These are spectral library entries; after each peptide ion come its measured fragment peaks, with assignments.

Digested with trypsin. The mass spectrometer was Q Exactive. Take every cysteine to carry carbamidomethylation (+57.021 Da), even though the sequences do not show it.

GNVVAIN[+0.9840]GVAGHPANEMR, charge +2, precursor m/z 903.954
172.073 95 b2
178.054 110
192.016 33
210.027 999
212.023 95
241.998 56
243.147 47 a3
271.142 221 b3
297.910 31
306.160 40 y2
342.180 50
370.211 51 b4
396.228 37
398.959 32
404.036 62
423.971 68
424.222 58 b5-17
425.986 53
441.249 98 b5
491.966 70
513.890 45
521.032 32
617.976 43
627.292 43 y12(2+)
635.006 208
637.002 118
639.008 31
653.018 346
655.015 225
717.339 155 y6
732.393 137
741.878 39
911.420 59 y8
982.458 74 y9
1063.554 30
1138.550 114 y11
1156.672 43
1253.580 299 y12
1366.660 109 y13
1437.704 120 y14
Conf.: 99%

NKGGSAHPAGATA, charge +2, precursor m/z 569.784
84.082 44 K-17 immonium
85.102 26
129.103 390
160.043 34
184.109 44
191.104 100 y2
198.125 30
204.991 34
205.990 29
209.093 222
225.137 42 b2-18
226.120 224 b2-17
243.146 93 b2
252.038 35
278.958 37
291.045 219
292.504 32
293.023 44
297.155 42 int PAGA
300.018 101
301.016 131
307.011 999
339.223 36
410.182 33
436.175 113
439.220 100 b10(2+)
474.737 117 b11(2+)
487.253 249 y6
516.257 93 b12-18(2+)
517.756 151
525.262 46 b12(2+)
538.274 33
552.272 55
624.315 52 y7
635.291 55 b7-17
652.313 94 b7
653.330 31
896.428 419 y11
948.467 33 b11
Conf.: 99%